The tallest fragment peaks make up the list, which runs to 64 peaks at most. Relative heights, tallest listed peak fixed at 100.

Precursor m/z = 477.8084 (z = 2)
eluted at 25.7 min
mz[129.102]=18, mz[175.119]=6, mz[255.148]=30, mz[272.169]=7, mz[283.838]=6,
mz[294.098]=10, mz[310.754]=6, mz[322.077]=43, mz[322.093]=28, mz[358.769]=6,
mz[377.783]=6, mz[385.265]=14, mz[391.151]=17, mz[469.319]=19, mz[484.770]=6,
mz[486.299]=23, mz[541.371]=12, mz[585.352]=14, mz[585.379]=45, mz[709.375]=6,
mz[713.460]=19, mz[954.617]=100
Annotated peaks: y(1) +R at 175.119; y(2) +P at 272.169; y(4) +TL at 486.299; y(5) +V at 585.379; y(6) +K at 713.460; b(5) at 469.319; y(2)-NH3 at 255.148
Shortlist:
1. AGLKVTLPR (0.99)
Formula: C43H79N13O11
Monoisotopic mass: 953.6022 Da
Precursor error: +0.0 ppm
Matched intensity: 34%
Cleavages seen: 5 of 8
From protein: Ferric uptake regulation protein (fur, P0A9B1)
Residues: 11-19

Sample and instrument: A mycobacterial DNA-binding protein with a long lysine-rich intrinsically disordered region was analysed for post-translational modifications by limited trypsin proteolysis. The native mycobacterial protein was compared with a recombinant version expressed in E. coli, which lacked the lysine methylation. The proteins underwent trypsin digestion. Instrument: TripleTOF 5600.